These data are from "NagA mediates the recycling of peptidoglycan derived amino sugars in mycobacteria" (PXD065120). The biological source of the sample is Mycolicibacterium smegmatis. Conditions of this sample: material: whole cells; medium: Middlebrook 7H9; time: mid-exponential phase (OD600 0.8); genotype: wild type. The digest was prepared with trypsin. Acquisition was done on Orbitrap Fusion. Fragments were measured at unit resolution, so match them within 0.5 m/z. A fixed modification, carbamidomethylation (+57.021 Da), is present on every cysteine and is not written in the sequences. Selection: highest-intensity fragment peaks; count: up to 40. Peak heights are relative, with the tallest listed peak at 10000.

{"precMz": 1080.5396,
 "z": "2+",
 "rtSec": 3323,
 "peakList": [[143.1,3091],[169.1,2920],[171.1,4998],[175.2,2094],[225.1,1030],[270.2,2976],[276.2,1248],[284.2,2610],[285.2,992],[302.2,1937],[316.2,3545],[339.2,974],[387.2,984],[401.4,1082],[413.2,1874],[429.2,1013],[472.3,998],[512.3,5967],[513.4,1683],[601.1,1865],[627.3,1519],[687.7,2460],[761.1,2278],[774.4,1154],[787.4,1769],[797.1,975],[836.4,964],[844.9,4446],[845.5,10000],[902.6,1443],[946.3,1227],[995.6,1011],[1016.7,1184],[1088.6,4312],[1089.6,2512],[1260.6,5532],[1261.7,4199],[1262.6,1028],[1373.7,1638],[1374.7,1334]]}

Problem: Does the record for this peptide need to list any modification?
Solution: None.

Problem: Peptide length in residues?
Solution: Length: 20 residues.

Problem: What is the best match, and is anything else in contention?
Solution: {"AVVSDPAFIGDGEKFDVHTR": 0.99}

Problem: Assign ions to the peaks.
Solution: 175.2 y1 +R, 276.2 y2 +T, 413.2 y3 +H, 512.3 y4 +V, 627.3 y5 +D, 774.4 y6 +F, 1088.6 y9 +GEK, 1260.6 y11 +GD, 1373.7 y12 +I, 687.7 y12++, 761.1 y13++ +F, 844.9 y15++ +PA, 946.3 y17++ +SD, 995.6 y18++ +V, 171.1 b2 +AV, 270.2 b3 +V, 472.3 b5 +SD, 787.4 b8 +PAF, 339.2 b4-H2O, 143.1 a2, 902.6 y7 or y16++, 513.4 y4 M+1, 1089.6 y9 M+1, 1261.7 y11 M+1, 1374.7 y12 M+1

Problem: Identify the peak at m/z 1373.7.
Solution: For m/z 1373.7, the assignment is y12: the last 12 residues (IGDGEKFDVHTR), charge 1+.

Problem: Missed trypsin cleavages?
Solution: 1 found, after K14.